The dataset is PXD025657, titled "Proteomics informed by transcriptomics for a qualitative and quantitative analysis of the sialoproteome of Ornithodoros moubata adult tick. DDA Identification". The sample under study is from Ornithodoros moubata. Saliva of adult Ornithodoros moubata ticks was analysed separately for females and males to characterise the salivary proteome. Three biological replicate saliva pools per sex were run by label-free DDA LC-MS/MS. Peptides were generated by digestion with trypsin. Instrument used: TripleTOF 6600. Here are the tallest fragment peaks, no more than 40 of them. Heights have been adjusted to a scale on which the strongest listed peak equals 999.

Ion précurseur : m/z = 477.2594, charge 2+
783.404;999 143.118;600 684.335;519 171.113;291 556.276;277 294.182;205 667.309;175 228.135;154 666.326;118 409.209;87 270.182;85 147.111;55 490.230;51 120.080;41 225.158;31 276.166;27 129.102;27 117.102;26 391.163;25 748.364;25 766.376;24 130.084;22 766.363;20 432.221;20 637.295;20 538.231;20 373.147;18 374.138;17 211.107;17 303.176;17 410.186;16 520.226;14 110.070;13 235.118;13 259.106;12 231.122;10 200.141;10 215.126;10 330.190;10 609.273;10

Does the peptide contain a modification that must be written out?
Modifications to report: none.

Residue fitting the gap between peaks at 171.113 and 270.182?
Observed difference: 99.069. Matching residue: valine (V). Residue mass: 99.068.

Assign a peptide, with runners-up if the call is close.
GIVQFDFK [99%]

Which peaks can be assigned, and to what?
120.080 Imm-F
129.102 y1-H2O+
130.084 y1-NH3+
143.118 a2+
147.111 y1+
171.113 b2+
200.141 int. VQ-CO
228.135 int. VQ
270.182 b3+
294.182 y2+
391.163 int. QFD
409.209 y3+
490.230 int. VQFD
538.231 int. QFDF
556.276 y4+
666.326 y5-H2O+
667.309 y5-NH3+
684.335 y5+
766.376 y6-NH3+
783.404 y6+